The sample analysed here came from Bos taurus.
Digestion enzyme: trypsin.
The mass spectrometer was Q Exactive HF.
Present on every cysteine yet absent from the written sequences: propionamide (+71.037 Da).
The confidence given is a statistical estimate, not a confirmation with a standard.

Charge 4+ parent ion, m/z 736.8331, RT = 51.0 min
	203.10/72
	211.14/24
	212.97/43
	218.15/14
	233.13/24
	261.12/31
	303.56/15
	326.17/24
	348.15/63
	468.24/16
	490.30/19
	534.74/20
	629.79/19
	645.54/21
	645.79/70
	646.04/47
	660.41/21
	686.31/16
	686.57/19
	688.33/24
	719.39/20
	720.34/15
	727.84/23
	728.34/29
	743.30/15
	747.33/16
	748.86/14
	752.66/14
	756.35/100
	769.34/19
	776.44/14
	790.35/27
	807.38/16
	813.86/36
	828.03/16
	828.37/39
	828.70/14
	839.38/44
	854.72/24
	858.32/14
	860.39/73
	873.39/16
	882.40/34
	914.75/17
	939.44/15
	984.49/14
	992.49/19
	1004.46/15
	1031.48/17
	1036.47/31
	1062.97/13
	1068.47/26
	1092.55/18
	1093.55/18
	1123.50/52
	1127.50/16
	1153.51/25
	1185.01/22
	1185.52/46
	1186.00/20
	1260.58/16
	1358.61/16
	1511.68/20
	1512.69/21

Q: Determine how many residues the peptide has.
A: Length: 26 residues.

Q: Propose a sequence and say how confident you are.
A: TTYPIDETM[Oxidation]IHN[Deamidated]GPPHSSNFGYSYAK
Probability correct: 0.98

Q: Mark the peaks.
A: 218.15 y2 +AK | 468.24 y4 +SY | 688.33 y6 +GY | 1036.47 y9 +SNF | 1123.50 y10 +S | 1260.58 y11 +H | 727.84 y13(2+) +PP | 1511.68 y14 +G | 756.35 y14(2+) | 813.86 y15(2+) +N[Deamidated] | 882.40 y16(2+) +H | 1062.97 y19(2+) +TM[Oxidation]I | 1127.50 y20(2+) +E | 1185.01 y21(2+) +D | 790.35 y21(3+) | 828.03 y22(3+) +I | 860.39 y23(3+) +P | 645.54 y23(4+) | 914.75 y24(3+) +Y | 686.31 y24(4+) | 203.10 b2 +TT | 1068.47 b9 | 747.33 y14-H2O(2+) | 873.39 y16-H2O(2+) | 348.15 b3-H2O | 1004.46 b9-CH4SO | 211.14 internal PI | 233.13 internal YP-CO | 261.12 internal YP | 326.17 internal PID | 686.57 y24(4+) iso1 | 728.34 y13(2+) iso1 | 828.37 y22(3+) iso1 | 1185.52 y21(2+) iso1 | 1512.69 y14 iso1